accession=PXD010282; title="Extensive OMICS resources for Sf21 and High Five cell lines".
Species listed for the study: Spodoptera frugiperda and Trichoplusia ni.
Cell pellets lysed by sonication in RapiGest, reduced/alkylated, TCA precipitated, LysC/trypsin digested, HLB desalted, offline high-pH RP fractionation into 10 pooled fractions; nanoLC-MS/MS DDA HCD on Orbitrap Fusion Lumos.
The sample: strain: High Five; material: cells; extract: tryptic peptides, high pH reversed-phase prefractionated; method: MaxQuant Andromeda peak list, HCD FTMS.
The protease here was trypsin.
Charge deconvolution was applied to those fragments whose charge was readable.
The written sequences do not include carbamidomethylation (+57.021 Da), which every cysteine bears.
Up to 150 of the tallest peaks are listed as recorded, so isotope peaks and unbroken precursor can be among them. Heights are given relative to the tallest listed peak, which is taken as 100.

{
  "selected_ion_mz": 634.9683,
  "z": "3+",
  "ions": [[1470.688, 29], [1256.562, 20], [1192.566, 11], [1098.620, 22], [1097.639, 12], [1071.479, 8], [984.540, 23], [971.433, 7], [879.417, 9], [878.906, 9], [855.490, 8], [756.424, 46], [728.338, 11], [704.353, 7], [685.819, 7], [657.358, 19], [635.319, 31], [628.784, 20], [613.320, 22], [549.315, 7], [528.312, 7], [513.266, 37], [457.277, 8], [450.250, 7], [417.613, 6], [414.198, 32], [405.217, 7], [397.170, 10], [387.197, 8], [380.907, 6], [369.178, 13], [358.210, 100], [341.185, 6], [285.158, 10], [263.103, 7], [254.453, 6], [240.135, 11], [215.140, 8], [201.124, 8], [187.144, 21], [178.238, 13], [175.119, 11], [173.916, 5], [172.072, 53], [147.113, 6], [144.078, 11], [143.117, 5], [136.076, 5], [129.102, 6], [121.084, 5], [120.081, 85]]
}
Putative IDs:
1. FN[+0.9840]GLTIGQDEVDYM[+15.9949]RK	98%
PTMs: deamidation on N2 and oxidation on M14; Elemental formula: C82H127N21O29S; Theoretical neutral mass: 1901.8829 Da; Bond coverage: 9 of 15; Protein match: Multifunctional protein ADE2 (LOC113494584, A0A7E5VKG6); Observed mass: 1901.883 Da; Residues whose order the peaks leave open: F1-N2, G3-L4, T5-I6, D9-V11, M14-R15
Labelled peaks:
m/z 120.08: F immonium
m/z 121.08: F immonium isotope
m/z 129.10: y1-H2O
m/z 136.08: Y immonium
m/z 147.11: y1
m/z 263.10: b2
m/z 414.20: int. IGQD
m/z 450.25: y3
m/z 549.32: y4-CH4SO
m/z 613.32: y4
m/z 628.78: y10++
m/z 704.35: b7
m/z 728.34: y5
m/z 878.91: b15++
m/z 1071.48: y8
m/z 1192.57: y10-CH4SO
m/z 1256.56: y10
m/z 1470.69: y12